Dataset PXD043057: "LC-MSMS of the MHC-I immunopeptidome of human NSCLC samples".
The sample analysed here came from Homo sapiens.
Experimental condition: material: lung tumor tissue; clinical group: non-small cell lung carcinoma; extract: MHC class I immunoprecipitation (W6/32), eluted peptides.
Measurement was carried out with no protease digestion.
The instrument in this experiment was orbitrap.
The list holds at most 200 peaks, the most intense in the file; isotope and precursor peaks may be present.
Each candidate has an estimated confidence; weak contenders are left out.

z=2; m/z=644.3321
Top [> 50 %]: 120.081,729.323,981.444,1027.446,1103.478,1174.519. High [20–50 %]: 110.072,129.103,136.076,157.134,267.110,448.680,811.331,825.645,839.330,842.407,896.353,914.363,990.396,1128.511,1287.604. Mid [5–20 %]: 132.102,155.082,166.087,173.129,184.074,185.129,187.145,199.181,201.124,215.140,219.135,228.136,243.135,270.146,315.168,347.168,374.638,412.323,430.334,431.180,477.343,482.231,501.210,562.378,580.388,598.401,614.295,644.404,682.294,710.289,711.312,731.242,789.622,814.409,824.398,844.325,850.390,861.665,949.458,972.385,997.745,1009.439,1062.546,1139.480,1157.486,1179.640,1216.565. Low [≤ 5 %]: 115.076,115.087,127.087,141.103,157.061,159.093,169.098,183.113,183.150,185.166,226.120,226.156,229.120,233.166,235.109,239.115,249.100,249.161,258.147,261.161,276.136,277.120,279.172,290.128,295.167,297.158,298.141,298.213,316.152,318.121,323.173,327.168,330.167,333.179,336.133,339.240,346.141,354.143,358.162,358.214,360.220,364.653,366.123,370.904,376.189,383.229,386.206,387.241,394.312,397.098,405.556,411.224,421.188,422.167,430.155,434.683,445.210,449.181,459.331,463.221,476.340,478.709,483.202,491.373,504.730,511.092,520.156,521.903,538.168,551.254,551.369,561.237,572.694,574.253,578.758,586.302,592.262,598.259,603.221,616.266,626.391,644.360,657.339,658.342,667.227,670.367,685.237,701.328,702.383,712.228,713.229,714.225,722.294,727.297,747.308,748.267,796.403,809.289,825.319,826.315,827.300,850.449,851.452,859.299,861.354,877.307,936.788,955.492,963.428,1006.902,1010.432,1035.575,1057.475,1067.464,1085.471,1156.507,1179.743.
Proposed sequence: HESFLDILNSL [0.99]
Modified residues: none
Elemental formula: C58H90N14O19
Intensity explained: 22%
Bonds covered: 9 of 10
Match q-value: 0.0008
Source protein: Cell division cycle 7-related protein kinase (CDC7, O00311)
Measured neutral mass: 1286.650 Da
Order not fixed by the main ion series: H1-E2
Ions assigned: y1 = 132.10 | y2 = 219.14 | y3 = 333.18 | b2 = 267.11 | b3 = 354.14 | b4 = 501.21 | b5 = 614.30 | b6 = 729.32 | b7 = 842.41 | b8 = 955.49 | y2-H2O = 201.12 | y3-H2O = 315.17 | y3-NH3 = 316.15 | b2-H2O = 249.10 | b3-H2O = 336.13 | b4-H2O = 483.20 | b6-H2O = 711.31 | b7-H2O = 824.40 | a2 = 239.12 | a5 = 586.30 | a6 = 701.33 | a7 = 814.41 | internal FLD = 376.19 | internal SFLD = 463.22 | imm. H = 110.07 | imm. F = 120.08